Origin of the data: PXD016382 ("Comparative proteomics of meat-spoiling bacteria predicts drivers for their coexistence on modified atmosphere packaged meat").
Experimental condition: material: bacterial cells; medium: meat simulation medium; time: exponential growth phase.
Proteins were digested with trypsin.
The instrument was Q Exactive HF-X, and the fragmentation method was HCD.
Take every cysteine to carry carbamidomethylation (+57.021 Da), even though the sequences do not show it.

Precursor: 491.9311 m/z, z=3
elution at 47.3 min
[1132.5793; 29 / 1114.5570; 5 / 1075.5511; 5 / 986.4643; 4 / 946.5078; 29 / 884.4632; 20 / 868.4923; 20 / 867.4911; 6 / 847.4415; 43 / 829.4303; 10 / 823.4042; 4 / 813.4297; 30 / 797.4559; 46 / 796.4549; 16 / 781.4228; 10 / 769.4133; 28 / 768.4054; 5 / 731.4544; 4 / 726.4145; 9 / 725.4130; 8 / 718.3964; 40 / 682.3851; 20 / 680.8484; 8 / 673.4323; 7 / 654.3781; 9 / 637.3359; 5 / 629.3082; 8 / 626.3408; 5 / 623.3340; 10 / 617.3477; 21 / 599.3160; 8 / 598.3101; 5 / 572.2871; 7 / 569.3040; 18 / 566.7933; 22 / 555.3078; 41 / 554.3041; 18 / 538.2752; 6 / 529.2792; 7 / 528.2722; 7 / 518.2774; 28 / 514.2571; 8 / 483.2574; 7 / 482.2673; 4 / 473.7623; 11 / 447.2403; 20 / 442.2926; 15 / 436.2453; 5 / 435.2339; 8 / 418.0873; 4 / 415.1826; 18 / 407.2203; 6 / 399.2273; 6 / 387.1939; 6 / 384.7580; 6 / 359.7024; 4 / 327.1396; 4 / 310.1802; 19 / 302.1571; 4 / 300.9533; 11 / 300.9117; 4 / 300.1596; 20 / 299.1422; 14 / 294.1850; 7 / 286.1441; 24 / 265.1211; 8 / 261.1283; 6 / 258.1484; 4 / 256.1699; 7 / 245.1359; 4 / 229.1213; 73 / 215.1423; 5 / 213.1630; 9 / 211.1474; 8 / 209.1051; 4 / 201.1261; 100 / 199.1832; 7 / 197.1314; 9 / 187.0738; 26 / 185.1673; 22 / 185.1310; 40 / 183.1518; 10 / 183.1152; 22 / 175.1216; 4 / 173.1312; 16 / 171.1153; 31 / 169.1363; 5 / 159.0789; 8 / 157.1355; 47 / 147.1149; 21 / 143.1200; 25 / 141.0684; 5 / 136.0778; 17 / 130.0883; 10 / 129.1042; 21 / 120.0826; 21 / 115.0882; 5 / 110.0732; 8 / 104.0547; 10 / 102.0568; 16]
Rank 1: IDIGEVETVAHYK
Conf.: secure, 99%
Mods: none; Formula: C66H104N16O22; Calculated monoisotopic mass: 1472.7511 Da; Backbone bonds with an ion: 12 of 12; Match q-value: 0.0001; Source protein: Acyl-CoA dehydratase activase-related protein (RAK27_08975, A0AAW9JT65); Protein's organism: Carnobacterium maltaromaticum; Residues whose order the peaks leave open: none
Peaks accounted for:
mz,ion
147.11,y1
310.18,y2
447.24,y3
518.28,y4
617.35,y5
718.40,y6
359.70,y6^2
847.44,y7
946.51,y8
473.76,y8^2
1075.55,y9
538.28,y9^2
1132.58,y10
566.79,y10^2
623.33,y11^2
680.85,y12^2
229.12,b2
399.23,b4
528.27,b5
129.10,y1-H2O
130.09,y1-NH3
829.43,y7-H2O
529.28,y9-H2O^2
1114.56,y10-H2O
201.13,a2
286.14,int(DIG)
300.16,int(IGE)
102.06,immonium E
110.07,immonium H
136.08,immonium Y
Apparently also in the isolation window: VAMLSFSTK [z=2] - b2 171.12, b3 302.16, y4 482.27, y6 682.39, y7 813.43, y8 884.46